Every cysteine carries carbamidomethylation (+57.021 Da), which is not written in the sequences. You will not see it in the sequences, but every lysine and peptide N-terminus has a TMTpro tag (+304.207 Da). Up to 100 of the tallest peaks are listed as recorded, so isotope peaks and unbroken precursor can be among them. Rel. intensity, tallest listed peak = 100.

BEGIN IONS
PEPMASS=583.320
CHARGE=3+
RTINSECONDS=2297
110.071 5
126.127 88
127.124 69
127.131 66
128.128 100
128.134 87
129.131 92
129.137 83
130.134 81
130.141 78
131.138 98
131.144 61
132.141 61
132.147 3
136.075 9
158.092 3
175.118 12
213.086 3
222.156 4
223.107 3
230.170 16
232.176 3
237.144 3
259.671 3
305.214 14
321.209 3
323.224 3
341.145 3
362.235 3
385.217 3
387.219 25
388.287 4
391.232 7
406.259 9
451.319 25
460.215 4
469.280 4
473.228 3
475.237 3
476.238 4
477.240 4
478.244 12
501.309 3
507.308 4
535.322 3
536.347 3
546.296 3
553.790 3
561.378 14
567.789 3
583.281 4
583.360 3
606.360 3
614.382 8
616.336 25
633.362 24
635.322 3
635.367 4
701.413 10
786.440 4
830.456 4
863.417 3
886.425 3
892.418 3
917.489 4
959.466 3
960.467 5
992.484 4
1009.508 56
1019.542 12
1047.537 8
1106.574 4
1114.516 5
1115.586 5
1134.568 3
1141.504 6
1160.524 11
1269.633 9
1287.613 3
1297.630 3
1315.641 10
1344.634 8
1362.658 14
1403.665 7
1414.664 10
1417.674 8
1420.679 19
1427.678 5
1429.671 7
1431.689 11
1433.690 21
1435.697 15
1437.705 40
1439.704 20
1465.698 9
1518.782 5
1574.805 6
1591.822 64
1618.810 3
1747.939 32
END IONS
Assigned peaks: 451.319 -> y1 +K, 614.382 -> y2 +Y, 701.413 -> y3 +S, 830.456 -> y4 +E, 917.489 -> y5 +S, 1115.586 -> y7 +PT, 362.235 -> b1 +G, 259.671 -> b2^2 +R, 633.362 -> b3 +D, 1047.537 -> b7, 1134.568 -> b8 +S, 567.789 -> b8^2, 1297.630 -> b9 +Y, 501.309 -> b2-NH3, 616.336 -> b3-NH3, 1019.542 -> a7, 1106.574 -> a8, 1269.633 -> a9, 1747.939 -> prec, 136.075 -> Imm-Y, 305.214 -> whole tag, 126.127 -> reporter, 127.124 -> reporter, 127.131 -> reporter, 128.128 -> reporter, 128.134 -> reporter, 129.131 -> reporter, 129.137 -> reporter, 130.134 -> reporter, 130.141 -> reporter, 131.138 -> reporter, 131.144 -> reporter, 132.141 -> reporter, 132.147 -> reporter
Top candidate: GRDPTSESYK 0.99
Modifications: only the fixed ones
Calculated monoisotopic mass: 1746.9398 Da
Matched intensity: 67%
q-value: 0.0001
Protein's organism: Mus musculus

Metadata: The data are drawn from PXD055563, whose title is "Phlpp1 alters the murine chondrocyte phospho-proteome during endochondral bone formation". Derived from Mus musculus. Conditions of this sample: material: chondrocytes; extract: total protein (unenriched); fraction: 12. Proteolytic enzyme: trypsin. Measurements were performed with Orbitrap Fusion Lumos as the instrument.